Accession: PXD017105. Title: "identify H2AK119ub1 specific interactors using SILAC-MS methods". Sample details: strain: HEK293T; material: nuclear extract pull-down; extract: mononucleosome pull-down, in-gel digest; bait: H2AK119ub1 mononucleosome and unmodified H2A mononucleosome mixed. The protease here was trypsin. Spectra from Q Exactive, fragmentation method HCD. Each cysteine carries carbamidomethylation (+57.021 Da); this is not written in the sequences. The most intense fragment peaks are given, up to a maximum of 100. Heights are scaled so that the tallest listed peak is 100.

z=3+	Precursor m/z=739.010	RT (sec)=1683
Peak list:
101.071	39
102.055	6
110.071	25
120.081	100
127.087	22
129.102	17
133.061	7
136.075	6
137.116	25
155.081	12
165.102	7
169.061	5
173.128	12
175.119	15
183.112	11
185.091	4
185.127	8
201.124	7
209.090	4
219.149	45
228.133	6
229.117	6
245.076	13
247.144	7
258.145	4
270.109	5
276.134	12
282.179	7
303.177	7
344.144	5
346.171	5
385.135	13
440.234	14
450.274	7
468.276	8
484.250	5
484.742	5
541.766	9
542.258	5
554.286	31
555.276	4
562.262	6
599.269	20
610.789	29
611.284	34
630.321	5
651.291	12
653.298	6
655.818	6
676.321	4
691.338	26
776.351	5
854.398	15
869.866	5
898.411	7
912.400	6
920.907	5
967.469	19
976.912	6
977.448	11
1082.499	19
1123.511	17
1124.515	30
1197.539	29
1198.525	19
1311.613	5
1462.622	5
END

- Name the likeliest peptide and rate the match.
  1. VFQGTDEQLN[Deamidated]DLYHNHQR	99%

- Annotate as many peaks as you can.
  {"immonium Q": 101.071, "immonium E": 102.055, "immonium H": 110.071, "immonium F": 120.081, "immonium Y": 136.075, "y1": 175.119, "LN[Deamidated]-28 internal": 201.124, "a2": 219.149, "LN[Deamidated] internal": 229.117, "DE internal": 245.076, "b2": 247.144, "FQ internal": 276.134, "y2": 303.177, "LN[Deamidated]D internal": 344.144, "y5(2+)": 346.171, "y3": 440.234, "y7(2+)": 484.250, "y8(2+)": 541.766, "y4": 554.286, "y9(2+)": 599.269, "y10(2+)": 655.818, "y5": 691.338, "y6": 854.398, "y15-17(2+)": 912.400, "y15(2+)": 920.907, "y7": 967.469, "y8": 1082.499, "y9": 1197.539}

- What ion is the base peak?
  m/z 120.081 corresponds to immonium F, i.e. the immonium ion of phenylalanine.

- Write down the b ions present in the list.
  b2.

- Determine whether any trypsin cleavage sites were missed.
  Zero missed sites.

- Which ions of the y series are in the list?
  y1, y2, y3, y4, y5, y6, y7, y8, y9, y10 and y15.